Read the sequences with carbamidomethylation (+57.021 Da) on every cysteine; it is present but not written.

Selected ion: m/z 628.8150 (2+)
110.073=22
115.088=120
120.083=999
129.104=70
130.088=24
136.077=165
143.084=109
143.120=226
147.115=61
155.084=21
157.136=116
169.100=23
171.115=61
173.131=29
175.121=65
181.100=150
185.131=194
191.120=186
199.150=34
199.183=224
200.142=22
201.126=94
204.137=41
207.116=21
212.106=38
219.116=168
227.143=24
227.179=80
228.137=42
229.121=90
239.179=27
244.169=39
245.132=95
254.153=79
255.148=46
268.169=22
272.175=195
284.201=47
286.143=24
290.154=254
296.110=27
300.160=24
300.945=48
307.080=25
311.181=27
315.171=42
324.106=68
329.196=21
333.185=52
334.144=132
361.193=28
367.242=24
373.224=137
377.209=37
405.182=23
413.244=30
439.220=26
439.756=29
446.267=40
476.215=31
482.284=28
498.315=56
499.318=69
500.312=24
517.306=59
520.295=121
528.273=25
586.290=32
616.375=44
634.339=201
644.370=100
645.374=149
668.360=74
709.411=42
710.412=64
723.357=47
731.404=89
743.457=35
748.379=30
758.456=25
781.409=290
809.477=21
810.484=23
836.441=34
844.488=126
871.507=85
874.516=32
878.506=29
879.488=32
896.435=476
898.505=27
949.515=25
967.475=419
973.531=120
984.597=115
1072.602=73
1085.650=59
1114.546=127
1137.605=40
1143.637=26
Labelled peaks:
m/z 175.121: y1 +R
m/z 272.175: y2 +P
m/z 373.224: y3 +T
m/z 520.295: y4 +F
m/z 634.339: y5 +N
m/z 781.409: y6 +F
m/z 896.435: y7 +D
m/z 967.475: y8 +A
m/z 1114.546: y9 +F
m/z 143.084: b2 +AA
m/z 290.154: b3 +F
m/z 361.193: b4 +A
m/z 255.148: y2-NH3
m/z 115.088: a2
m/z 191.120: int. AF-CO
m/z 219.116: int. AF
m/z 334.144: int. FAD
m/z 405.182: int. AFAD
m/z 120.083: immonium F
Proposed peptide: AAFADFNFTPR [0.99]
Modified residues: none
Molecular formula: C59H81N15O16
Precursor error: +13.4 ppm
Matched intensity: 47%
From protein: Pitrilysin family protein (RAK27_06505, A0AAW9K1V1)
Order not shown by the fragments: none
Another precursor seems to contribute: LAVELDVAIEGK/2 at m/z 628.87, with y1 147.115, b2 185.131, y2 204.137, b3 284.201, b4 413.244, y4 446.267, y5 517.306, y6 616.375, y7 731.404, y8 844.488, y9 973.531, y10 1072.602, y11 1143.637

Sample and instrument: The sample: material: bacterial cells; medium: meat simulation medium; time: exponential growth phase. The sample was digested using trypsin. The fragmentation method was HCD, and the measurements were made on Q Exactive HF-X.